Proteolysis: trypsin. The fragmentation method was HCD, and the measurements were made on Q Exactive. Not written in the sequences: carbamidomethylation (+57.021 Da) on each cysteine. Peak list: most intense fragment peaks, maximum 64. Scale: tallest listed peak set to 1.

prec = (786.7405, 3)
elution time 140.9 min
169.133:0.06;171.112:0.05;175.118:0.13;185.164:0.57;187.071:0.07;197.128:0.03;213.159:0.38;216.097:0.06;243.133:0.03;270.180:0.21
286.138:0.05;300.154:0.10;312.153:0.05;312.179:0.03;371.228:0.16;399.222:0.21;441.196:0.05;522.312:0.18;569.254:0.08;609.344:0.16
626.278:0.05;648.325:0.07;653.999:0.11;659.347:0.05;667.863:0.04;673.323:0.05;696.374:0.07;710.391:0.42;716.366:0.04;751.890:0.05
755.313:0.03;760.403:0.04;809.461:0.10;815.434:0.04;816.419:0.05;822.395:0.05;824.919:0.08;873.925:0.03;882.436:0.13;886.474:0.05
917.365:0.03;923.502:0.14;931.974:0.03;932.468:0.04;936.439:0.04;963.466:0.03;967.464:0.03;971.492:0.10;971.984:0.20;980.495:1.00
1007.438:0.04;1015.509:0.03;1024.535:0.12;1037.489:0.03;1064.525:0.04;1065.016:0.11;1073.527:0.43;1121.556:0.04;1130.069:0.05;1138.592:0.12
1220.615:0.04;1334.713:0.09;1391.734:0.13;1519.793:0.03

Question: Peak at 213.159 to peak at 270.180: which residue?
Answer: The residue mass of glycine (G) is 57.021, which matches the gap of 57.021.

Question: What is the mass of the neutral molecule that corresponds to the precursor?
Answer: The neutral mass is 2357.200 Da, from (m/z − 1.00728) × 3.

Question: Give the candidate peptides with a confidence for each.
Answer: VLGEPVDEQGPVNTNVTSPIHR (confidence 99%)

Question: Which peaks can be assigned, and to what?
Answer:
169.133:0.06 [int(PV-CO)];171.112:0.05 [int(LG)];175.118:0.13 [y1];185.164:0.57 [a2];187.071:0.07 [int(GE)];197.128:0.03 [int(PV)];213.159:0.38 [b2];216.097:0.06 [int(NT)];243.133:0.03 [unknown];270.180:0.21 [b3]
286.138:0.05 [int(TSP)];300.154:0.10 [int(LGE)];312.153:0.05 [int(PVD)];312.179:0.03 [y2];371.228:0.16 [a4];399.222:0.21 [b4];441.196:0.05 [int(EPVD)];522.312:0.18 [y4];569.254:0.08 [int(PVDEQ)];609.344:0.16 [y5]
626.278:0.05 [int(PVDEQG)];648.325:0.07 [unknown];653.999:0.11 [unknown];659.347:0.05 [y12-NH3++];667.863:0.04 [y12++];673.323:0.05 [unknown];696.374:0.07 [y13++];710.391:0.42 [y6];716.366:0.04 [unknown];751.890:0.05 [y14-NH3++]
755.313:0.03 [unknown];760.403:0.04 [y14++];809.461:0.10 [y7];815.434:0.04 [unknown];816.419:0.05 [unknown];822.395:0.05 [unknown];824.919:0.08 [y15++];873.925:0.03 [y16-NH3++];882.436:0.13 [y16++];886.474:0.05 [unknown]
917.365:0.03 [unknown];923.502:0.14 [y8];931.974:0.03 [y17++];932.468:0.04 [y17++ isotope];936.439:0.04 [unknown];963.466:0.03 [unknown];967.464:0.03 [b9];971.492:0.10 [y18-H2O++];971.984:0.20 [y18-NH3++];980.495:1.00 [y18++]
1007.438:0.04 [unknown];1015.509:0.03 [unknown];1024.535:0.12 [unknown];1037.489:0.03 [unknown];1064.525:0.04 [y20-H2O++];1065.016:0.11 [y20-NH3++];1073.527:0.43 [y20++];1121.556:0.04 [unknown];1130.069:0.05 [y21++];1138.592:0.12 [y10]
1220.615:0.04 [b12];1334.713:0.09 [y12];1391.734:0.13 [y13];1519.793:0.03 [y14]